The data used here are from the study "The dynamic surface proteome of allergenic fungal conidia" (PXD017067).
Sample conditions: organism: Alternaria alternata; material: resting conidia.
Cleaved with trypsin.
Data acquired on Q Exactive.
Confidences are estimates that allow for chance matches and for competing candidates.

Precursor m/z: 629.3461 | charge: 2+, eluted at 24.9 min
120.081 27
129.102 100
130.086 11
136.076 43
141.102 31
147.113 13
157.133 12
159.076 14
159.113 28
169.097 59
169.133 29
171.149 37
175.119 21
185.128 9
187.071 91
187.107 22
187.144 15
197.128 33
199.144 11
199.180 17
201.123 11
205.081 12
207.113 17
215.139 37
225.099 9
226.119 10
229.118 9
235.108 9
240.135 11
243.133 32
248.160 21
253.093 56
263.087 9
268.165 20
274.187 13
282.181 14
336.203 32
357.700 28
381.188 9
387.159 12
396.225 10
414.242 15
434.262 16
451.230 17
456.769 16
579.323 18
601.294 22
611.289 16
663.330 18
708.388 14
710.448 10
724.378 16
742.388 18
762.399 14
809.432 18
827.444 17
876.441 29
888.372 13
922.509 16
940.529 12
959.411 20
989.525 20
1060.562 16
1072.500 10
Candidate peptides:
  VVHDKFTIIEG - 99%
Calculated monoisotopic mass: 1256.6765 Da
Backbone bonds with an ion: 7 of 10
Measured neutral mass: 1256.678 Da
Residues the ladder does not order: F6-T7, E10-G11
Ion assignments: 205.081 is y2, 199.144 is b2, 336.203 is b3, 451.230 is b4, 579.323 is b5, 827.444 is b7, 940.529 is b8, 187.071 is y2-H2O, 708.388 is b6-H2O, 809.432 is b7-H2O, 922.509 is b8-H2O, 171.149 is a2, 381.188 is internal-HDK, 120.081 is immonium F